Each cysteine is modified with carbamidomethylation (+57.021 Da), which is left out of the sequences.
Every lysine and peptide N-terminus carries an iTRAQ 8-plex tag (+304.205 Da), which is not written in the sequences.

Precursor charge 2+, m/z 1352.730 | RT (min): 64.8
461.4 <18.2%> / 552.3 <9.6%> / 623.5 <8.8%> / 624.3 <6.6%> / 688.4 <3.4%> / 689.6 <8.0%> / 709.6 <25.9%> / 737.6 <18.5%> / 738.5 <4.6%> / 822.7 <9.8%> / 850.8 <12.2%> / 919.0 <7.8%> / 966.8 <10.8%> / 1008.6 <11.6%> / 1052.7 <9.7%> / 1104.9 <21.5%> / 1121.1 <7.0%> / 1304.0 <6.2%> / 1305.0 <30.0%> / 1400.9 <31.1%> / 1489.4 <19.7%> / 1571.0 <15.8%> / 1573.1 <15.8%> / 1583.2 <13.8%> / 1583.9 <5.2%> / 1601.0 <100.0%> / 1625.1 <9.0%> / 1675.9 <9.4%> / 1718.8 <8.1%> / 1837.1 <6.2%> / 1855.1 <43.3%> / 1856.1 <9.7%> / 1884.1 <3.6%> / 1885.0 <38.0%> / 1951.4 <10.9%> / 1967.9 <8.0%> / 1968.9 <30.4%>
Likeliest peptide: GVYIIGSSGFDSIPADLGVLYTR
Match probability: 90%
Elemental formula: C117[13C]7H194N29[15N]O37; Monoisotopic mass: 2703.4426 Da; Bonds covered: 7 of 22; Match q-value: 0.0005; Protein match: Saccharopine dehydrogenase-like oxidoreductase (Sccpdh, Q6AY30); Residues: 145-167; Measured neutral mass: 2703.445 Da
Labelled peaks:
y4 552.3
y10 1104.9
y12 1305.0
y18 1855.1
b2 461.4
b4 737.6
b5 850.8
b11 1400.9
b13 1601.0
b16 1884.1
y18-H2O 1837.1
y18-H2O^2 919.0
b13-H2O 1583.2
b13-NH3 1583.9
a4 709.6
a5 822.7
a7 966.8
a13 1573.1
b4 iso1 738.5
y18 iso1 1856.1

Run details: Material from Rattus rattus was analysed. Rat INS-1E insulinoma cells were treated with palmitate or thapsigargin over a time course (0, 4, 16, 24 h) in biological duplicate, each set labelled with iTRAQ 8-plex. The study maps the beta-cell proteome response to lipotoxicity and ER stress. Sample conditions: material: INS-1E insulinoma cells; strain: INS-1E. Proteins were proteolysed with trypsin. Acquired on LTQ Orbitrap Velos with CID. Fragment tolerance: 0.5 m/z.